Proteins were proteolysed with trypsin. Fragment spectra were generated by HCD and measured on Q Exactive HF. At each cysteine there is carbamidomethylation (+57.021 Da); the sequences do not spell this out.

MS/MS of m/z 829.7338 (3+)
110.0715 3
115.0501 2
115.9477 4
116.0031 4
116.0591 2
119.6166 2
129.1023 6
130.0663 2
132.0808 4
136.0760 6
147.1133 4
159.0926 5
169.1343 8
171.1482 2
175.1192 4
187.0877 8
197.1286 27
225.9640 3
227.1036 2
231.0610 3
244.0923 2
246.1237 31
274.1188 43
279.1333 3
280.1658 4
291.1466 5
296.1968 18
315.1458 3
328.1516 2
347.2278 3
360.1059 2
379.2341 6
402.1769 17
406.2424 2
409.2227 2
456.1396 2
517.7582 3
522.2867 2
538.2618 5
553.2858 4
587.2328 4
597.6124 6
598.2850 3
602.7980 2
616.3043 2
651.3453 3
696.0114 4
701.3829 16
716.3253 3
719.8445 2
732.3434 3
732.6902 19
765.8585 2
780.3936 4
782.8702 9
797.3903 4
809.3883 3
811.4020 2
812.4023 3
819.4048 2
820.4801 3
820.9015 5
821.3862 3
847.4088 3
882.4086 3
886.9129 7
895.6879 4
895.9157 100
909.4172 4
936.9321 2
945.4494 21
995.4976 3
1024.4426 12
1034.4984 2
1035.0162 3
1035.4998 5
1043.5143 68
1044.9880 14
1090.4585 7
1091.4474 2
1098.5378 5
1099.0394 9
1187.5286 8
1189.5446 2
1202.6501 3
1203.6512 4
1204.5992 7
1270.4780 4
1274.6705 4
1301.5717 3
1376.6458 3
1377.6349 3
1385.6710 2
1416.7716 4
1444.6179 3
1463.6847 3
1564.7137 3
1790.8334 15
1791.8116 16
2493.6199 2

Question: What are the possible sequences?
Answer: SWQPVVPETSGDSCQKPQESLK
Confidence: confident
Other possibilities: -

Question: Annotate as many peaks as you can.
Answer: 129.10: y1-H2O; 147.11: y1; 159.09: W immonium; 169.13: int PV-CO; 197.13: int PV; 227.10: int PE; 246.12: a2; 274.12: b2; 296.20: int PVV; 315.15: int WQ; 328.15: int PET; 347.23: y3; 402.18: b3; 406.24: y7-H2O 2+; 587.23: int PETSGD; 602.80: y10 2+; 696.01: y19 3+; 701.38: y6; 732.34: y13 2+; 782.87: y14 2+; 886.91: y16-H2O 2+; 895.92: y16 2+; 936.93: y17-NH3 2+; 945.45: y17 2+; 1034.50: y19-H2O 2+; 1043.51: y19 2+; 1098.54: y20-H2O 2+; 1099.04: y20-NH3 2+; 1204.60: y10; 1376.65: y12; 1463.68: y13; 1564.71: y14; 1790.83: y16